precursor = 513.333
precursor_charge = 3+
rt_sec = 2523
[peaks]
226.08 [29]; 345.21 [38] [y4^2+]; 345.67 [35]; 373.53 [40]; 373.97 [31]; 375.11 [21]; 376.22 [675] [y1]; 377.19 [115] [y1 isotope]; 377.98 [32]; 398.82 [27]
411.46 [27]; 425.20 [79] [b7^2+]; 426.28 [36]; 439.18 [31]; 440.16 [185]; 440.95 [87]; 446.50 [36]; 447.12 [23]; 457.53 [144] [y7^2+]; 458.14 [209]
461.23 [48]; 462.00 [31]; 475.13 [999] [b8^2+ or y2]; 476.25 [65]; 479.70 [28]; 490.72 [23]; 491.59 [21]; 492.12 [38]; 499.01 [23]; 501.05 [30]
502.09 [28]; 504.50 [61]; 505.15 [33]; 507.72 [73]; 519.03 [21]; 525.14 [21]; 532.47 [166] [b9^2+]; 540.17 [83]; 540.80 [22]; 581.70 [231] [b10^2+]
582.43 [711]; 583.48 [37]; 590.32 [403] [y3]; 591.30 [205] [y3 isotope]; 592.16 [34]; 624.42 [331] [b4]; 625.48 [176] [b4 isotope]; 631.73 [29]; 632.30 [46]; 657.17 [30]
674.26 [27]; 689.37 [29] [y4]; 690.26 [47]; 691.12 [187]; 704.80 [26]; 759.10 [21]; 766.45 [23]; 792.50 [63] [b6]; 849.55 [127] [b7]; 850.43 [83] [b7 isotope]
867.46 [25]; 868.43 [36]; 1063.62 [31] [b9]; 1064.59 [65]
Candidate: [TMT6plex]-PVVVPAGVDVK[TMT6plex]
Probability: 99%
Calculated monoisotopic mass: 1536.9645 Da; Explained intensity: 58%; Bond coverage: 6 of 10; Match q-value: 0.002; Source protein: Large ribosomal subunit protein uL6 (rplF, P0AG57); Location: 8-18; Taxon: Escherichia coli; Measured neutral mass: 1536.977 Da; Stretches of unproven order: P1-V4, P5-A6

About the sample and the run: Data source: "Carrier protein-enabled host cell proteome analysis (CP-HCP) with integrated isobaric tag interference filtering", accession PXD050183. Species of origin: Escherichia coli. Experimental condition: strain: DH5-alpha; material: cell lysate digest; medium: LB broth. For digestion, trypsin was used. Acquired on Orbitrap Fusion with CID. Fragment m/z values are accurate only to about 0.5.